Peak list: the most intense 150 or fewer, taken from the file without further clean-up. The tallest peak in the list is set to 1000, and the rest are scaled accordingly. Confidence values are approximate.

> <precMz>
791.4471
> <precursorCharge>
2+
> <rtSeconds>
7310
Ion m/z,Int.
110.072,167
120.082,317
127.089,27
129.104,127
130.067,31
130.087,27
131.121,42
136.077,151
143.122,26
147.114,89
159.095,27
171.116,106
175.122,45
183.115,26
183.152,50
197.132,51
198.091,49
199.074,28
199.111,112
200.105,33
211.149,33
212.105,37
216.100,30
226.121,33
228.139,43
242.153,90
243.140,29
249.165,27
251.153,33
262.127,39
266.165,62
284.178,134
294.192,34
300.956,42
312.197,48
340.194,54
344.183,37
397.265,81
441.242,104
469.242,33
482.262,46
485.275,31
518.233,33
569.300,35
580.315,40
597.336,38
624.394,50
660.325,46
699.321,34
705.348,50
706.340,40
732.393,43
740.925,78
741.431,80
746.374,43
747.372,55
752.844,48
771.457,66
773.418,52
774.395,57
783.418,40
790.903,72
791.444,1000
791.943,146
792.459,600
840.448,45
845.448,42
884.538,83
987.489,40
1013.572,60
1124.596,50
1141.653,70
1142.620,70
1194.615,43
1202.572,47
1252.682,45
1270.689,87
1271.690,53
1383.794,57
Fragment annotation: 147.11 -> y1+, 284.18 -> y2+, 397.27 -> y3+, 624.39 -> y5+, 771.46 -> y6+, 884.54 -> y7+, 1013.57 -> y8+, 1141.65 -> y9+, 1270.69 -> y10+, 1383.79 -> y11+, 740.93 -> y12++, 199.11 -> b2+, 312.20 -> b3+, 441.24 -> b4+, 569.30 -> b5+, 129.10 -> y1-H2O+, 130.09 -> y1-NH3+, 266.17 -> y2-H2O+, 1124.60 -> y9-NH3+, 1252.68 -> y10-H2O+, 732.39 -> y12-NH3++, 171.12 -> a2+, 791.44 -> prec++, 340.19 -> internal-PLE, 110.07 -> imm. H, 120.08 -> imm. F, 741.43 -> y12++ isotope, 791.94 -> prec++ isotope, 1271.69 -> y10+ isotope
Possible sequences: {"TPLEQEIFNLLHK": "confident"}
Theoretical neutral mass: 1580.8562 Da | Matched intensity: 56% | Bond coverage: 11 of 12 | Neutral mass: 1580.880 Da | Residues the ladder does not order: N9-L10

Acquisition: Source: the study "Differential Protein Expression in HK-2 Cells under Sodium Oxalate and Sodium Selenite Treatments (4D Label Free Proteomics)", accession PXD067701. This sample is of Homo sapiens origin. Sample conditions: strain: HK-2; material: cells; treatment: sodium oxalate. The digestion used trypsin. Fragmentation by HCD; spectra measured on Q Exactive.